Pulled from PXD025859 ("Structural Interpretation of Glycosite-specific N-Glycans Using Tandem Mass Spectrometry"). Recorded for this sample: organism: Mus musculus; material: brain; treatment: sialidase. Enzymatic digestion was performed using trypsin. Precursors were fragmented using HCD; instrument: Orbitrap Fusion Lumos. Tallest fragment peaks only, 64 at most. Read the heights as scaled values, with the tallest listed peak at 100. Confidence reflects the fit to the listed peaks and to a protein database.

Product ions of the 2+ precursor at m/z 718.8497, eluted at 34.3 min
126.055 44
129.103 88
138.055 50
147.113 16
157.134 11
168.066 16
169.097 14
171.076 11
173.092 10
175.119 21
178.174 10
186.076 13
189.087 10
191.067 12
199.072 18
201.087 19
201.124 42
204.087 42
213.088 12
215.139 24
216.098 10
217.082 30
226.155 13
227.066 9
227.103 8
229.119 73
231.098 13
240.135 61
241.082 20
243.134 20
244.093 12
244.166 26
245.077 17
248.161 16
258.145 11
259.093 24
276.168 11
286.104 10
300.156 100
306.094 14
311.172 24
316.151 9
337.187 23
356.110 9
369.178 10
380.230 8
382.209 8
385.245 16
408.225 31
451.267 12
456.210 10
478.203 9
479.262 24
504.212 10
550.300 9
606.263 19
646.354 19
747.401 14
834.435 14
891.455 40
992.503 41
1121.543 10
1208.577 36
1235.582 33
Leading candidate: VESETGSTGALETR
P(correct): 99%
Alternatives: nothing close
Formula: C57H97N17O26 | Theoretical neutral mass: 1435.6791 Da | Precursor error: +4.0 ppm | Explained intensity: 23% | Stretches of unproven order: V1-E2, G9-E12
Peak identities: 175.119 is y1; 276.168 is y2; 646.354 is y6; 747.401 is y7; 834.435 is y8; 891.455 is y9; 992.503 is y10; 1121.543 is y11; 1208.577 is y12; 229.119 is b2; 316.151 is b3; 201.124 is a2